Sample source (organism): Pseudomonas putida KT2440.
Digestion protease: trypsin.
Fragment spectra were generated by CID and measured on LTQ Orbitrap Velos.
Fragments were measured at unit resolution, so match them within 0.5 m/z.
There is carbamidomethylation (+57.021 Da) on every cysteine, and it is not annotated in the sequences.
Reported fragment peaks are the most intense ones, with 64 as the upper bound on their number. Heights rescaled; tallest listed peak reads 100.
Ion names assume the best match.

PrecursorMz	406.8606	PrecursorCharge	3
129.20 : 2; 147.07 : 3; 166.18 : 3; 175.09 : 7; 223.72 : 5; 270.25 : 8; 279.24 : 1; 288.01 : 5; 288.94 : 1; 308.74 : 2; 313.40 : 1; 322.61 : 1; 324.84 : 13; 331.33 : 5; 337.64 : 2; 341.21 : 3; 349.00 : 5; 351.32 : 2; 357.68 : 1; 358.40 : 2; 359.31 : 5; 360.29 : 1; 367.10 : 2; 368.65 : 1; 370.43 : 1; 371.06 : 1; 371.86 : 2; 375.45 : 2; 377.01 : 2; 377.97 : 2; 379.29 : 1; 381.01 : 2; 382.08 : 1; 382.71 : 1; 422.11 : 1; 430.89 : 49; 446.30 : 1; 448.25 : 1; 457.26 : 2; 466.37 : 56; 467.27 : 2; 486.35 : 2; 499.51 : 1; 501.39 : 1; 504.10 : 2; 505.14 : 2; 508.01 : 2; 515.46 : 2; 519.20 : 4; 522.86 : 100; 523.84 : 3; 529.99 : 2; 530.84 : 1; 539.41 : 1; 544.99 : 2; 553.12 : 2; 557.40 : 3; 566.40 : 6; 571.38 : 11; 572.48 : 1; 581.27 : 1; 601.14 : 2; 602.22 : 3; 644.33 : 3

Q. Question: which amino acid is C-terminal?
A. R = arginine.

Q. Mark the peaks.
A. y2 = 331.33 | y2^2 = 166.18 | y3^2 = 223.72 | y5^2 = 324.84 | y7^2 = 430.89 | y8^2 = 466.37 | y10^2 = 566.40 | b4 = 359.31 | b6 = 571.38 | b3-18 = 270.25 | b4-18 = 341.21 | a2 = 147.07 | y9^2 or b10^2 = 522.86 | b4 M+1 = 360.29 | b6 M+1 = 572.48

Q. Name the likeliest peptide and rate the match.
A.
#1 SSLAPDSDDRR (confident)